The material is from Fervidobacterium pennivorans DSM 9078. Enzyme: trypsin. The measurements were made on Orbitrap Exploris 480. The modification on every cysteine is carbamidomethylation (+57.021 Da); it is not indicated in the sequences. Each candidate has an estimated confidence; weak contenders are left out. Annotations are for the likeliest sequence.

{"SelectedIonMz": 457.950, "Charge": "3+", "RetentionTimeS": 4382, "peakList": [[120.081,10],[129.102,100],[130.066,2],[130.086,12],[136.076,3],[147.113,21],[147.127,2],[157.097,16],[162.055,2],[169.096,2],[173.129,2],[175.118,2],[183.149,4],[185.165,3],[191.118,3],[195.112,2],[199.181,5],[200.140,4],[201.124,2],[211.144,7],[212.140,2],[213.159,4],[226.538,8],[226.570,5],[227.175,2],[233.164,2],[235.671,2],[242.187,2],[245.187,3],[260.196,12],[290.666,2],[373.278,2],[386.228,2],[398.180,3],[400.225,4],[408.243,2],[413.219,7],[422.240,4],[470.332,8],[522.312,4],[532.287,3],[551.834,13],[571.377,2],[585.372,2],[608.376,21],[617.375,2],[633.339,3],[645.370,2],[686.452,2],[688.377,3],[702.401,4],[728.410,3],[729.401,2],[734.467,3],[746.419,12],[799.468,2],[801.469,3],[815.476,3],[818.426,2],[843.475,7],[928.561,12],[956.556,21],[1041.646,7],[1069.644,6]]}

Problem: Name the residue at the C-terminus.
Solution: That is lysine (K).

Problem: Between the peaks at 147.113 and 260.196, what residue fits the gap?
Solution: Peak-to-peak difference 113.083; matches leucine or isoleucine (L/I), residue mass 113.084.

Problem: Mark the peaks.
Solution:
  120.08 imm(F)
  129.10 a2
  130.09 y1-NH3
  147.11 y1
  157.10 b2
  183.15 int(PL-CO)
  185.17 int(VI-CO)
  199.18 int(LI-CO)
  211.14 int(PL)
  213.16 int(VI)
  227.18 int(LI)
  235.67 y4++
  242.19 a3
  260.20 y2
  373.28 y3
  470.33 y4
  532.29 int(IFRD)
  551.83 y9++
  571.38 y5
  608.38 y10++
  688.38 b6

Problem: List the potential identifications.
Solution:
1. GVIFRDITPLIK [almost certain]